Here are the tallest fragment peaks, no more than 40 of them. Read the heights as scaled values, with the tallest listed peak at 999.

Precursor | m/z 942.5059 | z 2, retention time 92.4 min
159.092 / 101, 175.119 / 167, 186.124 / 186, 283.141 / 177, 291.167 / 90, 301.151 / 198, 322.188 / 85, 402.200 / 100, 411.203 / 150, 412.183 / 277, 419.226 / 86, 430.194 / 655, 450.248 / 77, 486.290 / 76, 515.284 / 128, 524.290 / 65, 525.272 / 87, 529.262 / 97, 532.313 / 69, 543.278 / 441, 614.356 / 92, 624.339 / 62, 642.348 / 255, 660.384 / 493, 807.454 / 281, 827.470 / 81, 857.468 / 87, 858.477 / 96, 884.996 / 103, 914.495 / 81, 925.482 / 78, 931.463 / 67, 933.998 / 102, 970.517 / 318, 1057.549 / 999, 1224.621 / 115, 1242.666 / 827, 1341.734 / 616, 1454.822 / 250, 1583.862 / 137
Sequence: DGKEIVK[Carbamidomethyl]SYFPIQFR (confidence 0.90)
Modified residues: carbamidomethylation on K7
Chemical formula: C88H134N22O24
Calculated monoisotopic mass: 1882.9941 Da
Explained intensity: 87%
Bonds covered: 12 of 14
Precursor neutral mass: 1882.997 Da
Order not fixed by the main ion series: G2-K3, P11-I12
Peak labels: 175.119 y1, 322.188 y2, 450.248 y3, 660.384 y5, 807.454 y6, 970.517 y7, 1057.549 y8, 1242.666 y9, 1341.734 y10, 1454.822 y11, 1583.862 y12, 884.996 y14(2+), 301.151 b3, 430.194 b4, 543.278 b5, 642.348 b6, 827.470 b7, 914.495 b8, 1224.621 b10, 283.141 b3-H2O, 412.183 b4-H2O, 525.272 b5-H2O, 624.339 b6-H2O, 402.200 a4, 515.284 a5, 614.356 a6, 933.998 precursor-NH3(2+), 186.124 internal GK

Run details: The sample was obtained from Bombyx mori. Recorded for this sample: material: whole animal; time: egg, freshly laid (white); stage: egg. For digestion, trypsin was used. MS2 spectra: HCD, acquired on Orbitrap Exploris 480.